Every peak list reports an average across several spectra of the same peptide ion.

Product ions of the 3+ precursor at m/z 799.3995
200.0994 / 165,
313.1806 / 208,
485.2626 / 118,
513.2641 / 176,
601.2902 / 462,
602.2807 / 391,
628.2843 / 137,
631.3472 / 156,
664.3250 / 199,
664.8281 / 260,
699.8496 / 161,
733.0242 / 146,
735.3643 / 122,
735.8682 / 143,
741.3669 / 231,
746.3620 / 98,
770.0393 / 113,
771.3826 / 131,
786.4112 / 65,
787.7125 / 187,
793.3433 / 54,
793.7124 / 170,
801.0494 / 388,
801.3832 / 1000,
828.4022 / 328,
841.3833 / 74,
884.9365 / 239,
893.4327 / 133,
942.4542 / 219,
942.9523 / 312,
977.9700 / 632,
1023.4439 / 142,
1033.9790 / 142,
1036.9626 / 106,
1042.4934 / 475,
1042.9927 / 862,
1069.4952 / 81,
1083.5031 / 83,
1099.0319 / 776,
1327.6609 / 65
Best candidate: AQLEADIDAAAPTHVFN[Deamidated]AAGVTGR, probability 0.99
Modified residues: deamidation on N17
Molecular formula: C103H162N30O36
Calculated monoisotopic mass: 2395.1768 Da
Order not shown by the fragments: A1-Q2, D8-A9, P12-V15, A18-R24
Marked peaks:
1042.9927	y21²⁺ iso1
1099.0319	y22²⁺
977.9700	y20²⁺
1042.4934	y21²⁺
828.4022	y17²⁺
942.9523	y19²⁺ iso1
664.8281	y13²⁺ iso1
884.9365	y18²⁺
741.3669	b7
942.4542	y19²⁺
313.1806	b3
664.3250	y13²⁺
513.2641	b5
793.7124	p-NH3³⁺
200.0994	b2
699.8496	y14²⁺
631.3472	y7
733.0242	y22³⁺
735.8682	y15²⁺ iso1
1033.9790	y21-NH3²⁺
628.2843	b6
893.4327	y9
735.3643	y15²⁺
485.2626	a5
746.3620	y8
1069.4952	b11
1327.6609	y13

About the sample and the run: The analysed material came from Zea mays. Fragmented by CID.